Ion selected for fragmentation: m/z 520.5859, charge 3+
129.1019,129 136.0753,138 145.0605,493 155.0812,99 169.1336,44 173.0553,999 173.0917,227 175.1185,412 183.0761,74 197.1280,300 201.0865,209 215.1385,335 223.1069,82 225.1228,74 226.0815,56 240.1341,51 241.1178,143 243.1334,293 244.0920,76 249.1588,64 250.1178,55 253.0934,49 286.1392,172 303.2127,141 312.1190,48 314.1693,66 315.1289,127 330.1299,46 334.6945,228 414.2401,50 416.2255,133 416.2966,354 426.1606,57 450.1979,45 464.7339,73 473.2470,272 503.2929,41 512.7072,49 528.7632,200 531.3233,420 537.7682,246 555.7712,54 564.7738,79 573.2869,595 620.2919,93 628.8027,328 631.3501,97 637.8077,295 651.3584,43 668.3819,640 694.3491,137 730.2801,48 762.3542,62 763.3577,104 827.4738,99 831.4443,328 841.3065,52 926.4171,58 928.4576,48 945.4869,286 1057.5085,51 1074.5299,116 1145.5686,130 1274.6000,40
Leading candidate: (+43.01)-ELEAENYHDIKR
Confidence: 99%
Close rivals: none
PTMs: carbamylation on the N-terminus; Elemental formula: C66H102N20O24; Intensity explained: 83%; Taxon: Homo sapiens; Observed mass: 1558.736 Da
Peak identities:
m/z 173.06: b1
m/z 668.38: y5
m/z 573.29: y9 2+
m/z 145.06: a1
m/z 531.32: y4
m/z 175.12: y1
m/z 416.30: y3
m/z 215.14: internal LE-CO
m/z 628.80: y10-H2O 2+
m/z 831.44: y6
m/z 637.81: y10 2+
m/z 243.13: internal LE
m/z 945.49: y7
m/z 473.25: y7 2+
m/z 537.77: y8 2+
m/z 334.69: y5 2+
m/z 173.09: internal EA-CO
m/z 201.09: internal EA
m/z 528.76: y8-H2O 2+
m/z 286.14: b2
m/z 303.21: y2
m/z 136.08: imm(Y)
m/z 694.35: y11 2+
m/z 416.23: y6 2+
m/z 1145.57: y9
m/z 315.13: internal AEN
m/z 1074.53: y8
m/z 564.77: y9-NH3 2+
m/z 244.09: internal EN
m/z 225.12: internal LE-H2O
m/z 183.08: internal EA-H2O
m/z 464.73: y7-NH3 2+
m/z 314.17: internal LEA
m/z 226.08: internal EN-H2O
m/z 1057.51: y8-NH3
m/z 253.09: internal HD
m/z 928.46: y7-NH3
m/z 312.12: internal EAE-H2O
m/z 330.13: internal EAE
m/z 651.36: y5-NH3
m/z 1274.60: y10

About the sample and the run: organism=Homo sapiens. Recorded for this sample: clinical group: histologically normal; time: fetal; material: testis; extract: basic reversed-phase peptide fractionation; method: basic reversed-phase fractionation, LTQ Orbitrap Elite; fraction: 04. Digestion was done with trypsin. Note that fragmentation was by HCD.